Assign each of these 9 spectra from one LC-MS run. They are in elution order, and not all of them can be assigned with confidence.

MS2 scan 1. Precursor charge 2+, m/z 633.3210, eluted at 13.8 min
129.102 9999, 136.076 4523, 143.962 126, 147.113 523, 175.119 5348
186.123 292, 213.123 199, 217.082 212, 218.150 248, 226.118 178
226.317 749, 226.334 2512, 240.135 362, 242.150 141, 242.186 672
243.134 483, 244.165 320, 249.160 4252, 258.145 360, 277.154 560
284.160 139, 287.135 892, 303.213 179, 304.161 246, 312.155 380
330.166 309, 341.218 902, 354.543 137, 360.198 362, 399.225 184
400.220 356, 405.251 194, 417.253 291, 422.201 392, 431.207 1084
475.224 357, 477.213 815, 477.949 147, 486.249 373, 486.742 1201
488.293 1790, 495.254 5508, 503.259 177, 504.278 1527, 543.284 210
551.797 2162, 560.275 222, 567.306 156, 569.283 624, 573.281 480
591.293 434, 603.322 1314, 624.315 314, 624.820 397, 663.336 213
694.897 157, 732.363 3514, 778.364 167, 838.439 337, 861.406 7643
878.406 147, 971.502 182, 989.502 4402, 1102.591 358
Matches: none found
Precursor neutral mass: 1264.627 Da

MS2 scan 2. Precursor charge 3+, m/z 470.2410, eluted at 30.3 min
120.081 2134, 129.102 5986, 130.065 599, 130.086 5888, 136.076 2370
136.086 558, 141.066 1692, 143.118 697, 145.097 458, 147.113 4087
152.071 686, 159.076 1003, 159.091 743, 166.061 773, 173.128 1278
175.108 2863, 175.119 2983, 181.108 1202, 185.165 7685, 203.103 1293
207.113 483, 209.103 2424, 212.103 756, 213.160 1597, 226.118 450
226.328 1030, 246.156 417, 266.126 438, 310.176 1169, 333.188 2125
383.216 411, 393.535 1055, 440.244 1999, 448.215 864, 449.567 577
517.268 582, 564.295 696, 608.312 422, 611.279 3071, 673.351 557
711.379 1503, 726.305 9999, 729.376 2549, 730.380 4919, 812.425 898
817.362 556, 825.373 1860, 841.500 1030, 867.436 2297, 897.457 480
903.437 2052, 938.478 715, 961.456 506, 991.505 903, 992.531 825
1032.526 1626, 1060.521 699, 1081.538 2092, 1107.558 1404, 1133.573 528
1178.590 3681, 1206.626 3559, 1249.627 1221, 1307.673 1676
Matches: unidentified
Precursor neutral mass: 1407.701 Da

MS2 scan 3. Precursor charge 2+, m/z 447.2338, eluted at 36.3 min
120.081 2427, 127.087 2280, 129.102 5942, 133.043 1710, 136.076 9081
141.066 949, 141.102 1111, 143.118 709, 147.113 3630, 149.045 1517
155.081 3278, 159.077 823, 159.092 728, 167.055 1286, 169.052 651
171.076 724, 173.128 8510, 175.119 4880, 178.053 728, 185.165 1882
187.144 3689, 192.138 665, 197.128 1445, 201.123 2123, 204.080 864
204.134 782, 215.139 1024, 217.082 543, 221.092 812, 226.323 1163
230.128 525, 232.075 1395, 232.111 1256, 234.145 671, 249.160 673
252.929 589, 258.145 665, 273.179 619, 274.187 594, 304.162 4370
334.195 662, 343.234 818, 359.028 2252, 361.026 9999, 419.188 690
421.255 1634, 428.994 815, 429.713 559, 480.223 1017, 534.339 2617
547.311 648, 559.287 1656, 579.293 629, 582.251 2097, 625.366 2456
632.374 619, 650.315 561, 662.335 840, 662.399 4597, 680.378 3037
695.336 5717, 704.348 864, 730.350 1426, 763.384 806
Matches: {"AC(cam)QIFVR": "80%"}
Precursor neutral mass: 892.453 Da
Labelled peaks: y1+ = 175.119 | y2+ = 274.187 | y3+ = 421.255 | y4+ = 534.339 | y5+ = 662.399 | b2+ = 232.075 | a2+ = 204.080 | immonium F = 120.081 | immonium C(cam) = 133.043

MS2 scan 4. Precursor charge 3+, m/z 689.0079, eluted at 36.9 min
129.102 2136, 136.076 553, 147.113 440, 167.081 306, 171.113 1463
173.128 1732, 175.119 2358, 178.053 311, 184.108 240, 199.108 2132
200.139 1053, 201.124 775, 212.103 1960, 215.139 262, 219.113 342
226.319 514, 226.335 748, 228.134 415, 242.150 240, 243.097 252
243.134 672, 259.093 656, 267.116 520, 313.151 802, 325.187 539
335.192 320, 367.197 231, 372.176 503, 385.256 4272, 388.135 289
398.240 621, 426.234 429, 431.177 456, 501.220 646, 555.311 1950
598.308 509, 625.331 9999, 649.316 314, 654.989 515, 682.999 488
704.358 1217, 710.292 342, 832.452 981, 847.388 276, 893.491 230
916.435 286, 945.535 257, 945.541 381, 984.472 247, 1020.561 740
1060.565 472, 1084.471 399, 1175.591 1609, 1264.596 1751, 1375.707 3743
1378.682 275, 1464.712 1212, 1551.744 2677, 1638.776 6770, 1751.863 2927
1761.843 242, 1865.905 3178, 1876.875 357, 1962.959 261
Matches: none found
Precursor neutral mass: 2064.002 Da

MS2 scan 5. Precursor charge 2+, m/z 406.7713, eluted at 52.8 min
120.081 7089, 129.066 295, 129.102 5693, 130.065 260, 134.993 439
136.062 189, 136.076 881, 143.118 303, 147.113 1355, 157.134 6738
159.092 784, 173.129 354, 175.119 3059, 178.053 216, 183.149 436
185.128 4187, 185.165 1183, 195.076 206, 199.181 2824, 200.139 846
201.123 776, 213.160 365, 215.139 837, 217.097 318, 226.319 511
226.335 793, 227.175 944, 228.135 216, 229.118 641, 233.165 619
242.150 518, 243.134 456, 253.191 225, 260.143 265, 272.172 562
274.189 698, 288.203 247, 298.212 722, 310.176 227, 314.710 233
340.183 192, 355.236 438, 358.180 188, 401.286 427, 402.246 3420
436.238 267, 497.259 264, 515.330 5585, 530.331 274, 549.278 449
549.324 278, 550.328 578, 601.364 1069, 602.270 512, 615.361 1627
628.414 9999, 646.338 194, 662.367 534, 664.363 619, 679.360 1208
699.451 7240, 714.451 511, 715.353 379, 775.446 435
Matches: {"LALLQVR": "90%"}
Modified residues: none
Precursor neutral mass: 811.528 Da
Residues the ladder does not order: none
Labelled peaks: y1+ = 175.119 | y2+ = 274.189 | y3+ = 402.246 | y4+ = 515.330 | y5+ = 628.414 | y5++ = 314.710 | y6+ = 699.451 | b2+ = 185.128 | b3+ = 298.212 | a2+ = 157.134 | int(LL-CO) = 199.181 | int(QV-CO) = 200.139 | int(LL) = 227.175 | int(QV) = 228.135 | int(LQ) = 242.150 | int(LLQ) = 355.236

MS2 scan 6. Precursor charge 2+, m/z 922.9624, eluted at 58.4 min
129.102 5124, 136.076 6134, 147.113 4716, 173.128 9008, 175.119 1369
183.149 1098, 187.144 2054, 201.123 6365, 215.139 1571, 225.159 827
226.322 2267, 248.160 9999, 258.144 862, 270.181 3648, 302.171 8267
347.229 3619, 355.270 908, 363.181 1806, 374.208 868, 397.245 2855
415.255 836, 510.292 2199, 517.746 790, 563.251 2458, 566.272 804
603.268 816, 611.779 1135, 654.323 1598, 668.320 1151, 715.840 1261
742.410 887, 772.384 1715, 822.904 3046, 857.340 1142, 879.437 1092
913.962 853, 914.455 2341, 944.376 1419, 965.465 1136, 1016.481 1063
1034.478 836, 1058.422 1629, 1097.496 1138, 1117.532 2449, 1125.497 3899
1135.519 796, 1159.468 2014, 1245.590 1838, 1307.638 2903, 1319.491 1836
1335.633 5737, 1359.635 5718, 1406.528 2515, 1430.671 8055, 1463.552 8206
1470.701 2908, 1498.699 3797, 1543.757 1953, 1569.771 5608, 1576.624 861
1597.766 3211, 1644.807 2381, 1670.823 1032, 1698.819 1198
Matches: not identified
Precursor neutral mass: 1843.910 Da
Several fragments fit a peptide of similar m/z: VGLIGSC(cam)TNSSYEDMGR (2+, m/z 923.41): y1+ = 175.119 | b3+ = 270.181 | y3+ = 363.181 | y7+ = 857.340 | y8+ = 944.376 | y9+ = 1058.422 | y10+ = 1159.468 | y11+ = 1319.491 | y12+ = 1406.528 | y13+ = 1463.552

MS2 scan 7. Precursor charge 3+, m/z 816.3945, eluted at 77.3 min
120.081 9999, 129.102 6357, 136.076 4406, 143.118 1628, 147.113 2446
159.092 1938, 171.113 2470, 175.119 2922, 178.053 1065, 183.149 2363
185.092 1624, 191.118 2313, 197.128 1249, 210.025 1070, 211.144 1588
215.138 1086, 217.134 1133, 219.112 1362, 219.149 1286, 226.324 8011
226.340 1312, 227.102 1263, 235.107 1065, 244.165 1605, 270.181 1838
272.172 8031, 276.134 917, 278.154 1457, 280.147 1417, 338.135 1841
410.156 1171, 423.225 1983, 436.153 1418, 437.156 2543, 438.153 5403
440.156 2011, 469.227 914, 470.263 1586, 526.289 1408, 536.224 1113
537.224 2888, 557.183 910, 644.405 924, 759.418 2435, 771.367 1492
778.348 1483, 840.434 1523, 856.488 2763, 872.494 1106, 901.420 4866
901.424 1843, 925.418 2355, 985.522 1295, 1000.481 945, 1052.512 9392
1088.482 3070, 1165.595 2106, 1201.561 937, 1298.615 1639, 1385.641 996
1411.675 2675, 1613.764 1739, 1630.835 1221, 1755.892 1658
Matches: no reliable match
Precursor neutral mass: 2446.162 Da

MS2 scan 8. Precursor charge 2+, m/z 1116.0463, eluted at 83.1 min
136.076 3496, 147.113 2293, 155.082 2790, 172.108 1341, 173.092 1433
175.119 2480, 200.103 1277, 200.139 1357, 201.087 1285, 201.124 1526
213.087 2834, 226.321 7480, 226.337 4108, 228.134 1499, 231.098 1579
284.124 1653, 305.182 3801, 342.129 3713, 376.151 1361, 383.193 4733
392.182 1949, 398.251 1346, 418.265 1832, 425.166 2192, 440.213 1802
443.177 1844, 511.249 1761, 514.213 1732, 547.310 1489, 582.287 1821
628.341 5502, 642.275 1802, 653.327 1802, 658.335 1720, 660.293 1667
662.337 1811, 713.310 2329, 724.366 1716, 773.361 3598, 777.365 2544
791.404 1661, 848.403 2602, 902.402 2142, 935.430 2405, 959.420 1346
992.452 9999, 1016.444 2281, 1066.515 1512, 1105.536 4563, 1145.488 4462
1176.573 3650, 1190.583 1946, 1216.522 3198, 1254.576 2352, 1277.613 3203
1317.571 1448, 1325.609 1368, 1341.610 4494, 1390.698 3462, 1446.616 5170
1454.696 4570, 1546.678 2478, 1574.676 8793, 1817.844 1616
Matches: unidentified
Precursor neutral mass: 2230.078 Da

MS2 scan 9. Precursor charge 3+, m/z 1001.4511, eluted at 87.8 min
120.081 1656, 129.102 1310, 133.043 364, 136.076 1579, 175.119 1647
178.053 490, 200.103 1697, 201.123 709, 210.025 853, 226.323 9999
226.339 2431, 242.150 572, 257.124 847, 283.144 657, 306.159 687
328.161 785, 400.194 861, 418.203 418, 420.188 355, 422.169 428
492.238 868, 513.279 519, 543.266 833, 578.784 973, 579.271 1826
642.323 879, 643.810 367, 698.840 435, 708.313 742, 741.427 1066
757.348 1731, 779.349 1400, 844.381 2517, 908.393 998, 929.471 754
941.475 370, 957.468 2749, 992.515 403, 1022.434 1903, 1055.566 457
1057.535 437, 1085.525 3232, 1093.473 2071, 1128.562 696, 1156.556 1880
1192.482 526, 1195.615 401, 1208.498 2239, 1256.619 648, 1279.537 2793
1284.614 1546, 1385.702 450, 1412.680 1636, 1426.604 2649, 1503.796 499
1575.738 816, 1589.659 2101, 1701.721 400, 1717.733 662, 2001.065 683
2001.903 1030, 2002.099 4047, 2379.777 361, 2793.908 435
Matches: unidentified
Precursor neutral mass: 3001.331 Da
Several fragments fit a peptide of similar m/z: RQDLEDSLQAQQYFADANEAESWMR (3+, m/z 1001.12): y1+ = 175.119 | y2+ = 306.159 | b3+ = 400.194 | y3+ = 492.238 | b4+ = 513.279 | y4+ = 579.271 | b5+ = 642.323 | y5+ = 708.313 | b6+ = 757.348 | y6+ = 779.349 | b7+ = 844.381 | y7+ = 908.393 | b8+ = 957.468 | y8+ = 1022.434 | b9+ = 1085.525 | y9+ = 1093.473 | b10+ = 1156.556 | y10+ = 1208.498 | y11+ = 1279.537 | b11+ = 1284.614 | b12+ = 1412.680 | y12+ = 1426.604 | b13+ = 1575.738 | y13+ = 1589.659 | y14+ = 1717.733

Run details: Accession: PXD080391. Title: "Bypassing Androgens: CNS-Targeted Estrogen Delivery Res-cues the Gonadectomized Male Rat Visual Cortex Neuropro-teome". The sample derives from Rattus norvegicus. Sample details: strain: Brown Norway; material: visual cortex. Digestion was done with trypsin. Spectra were acquired on Orbitrap Exploris 480.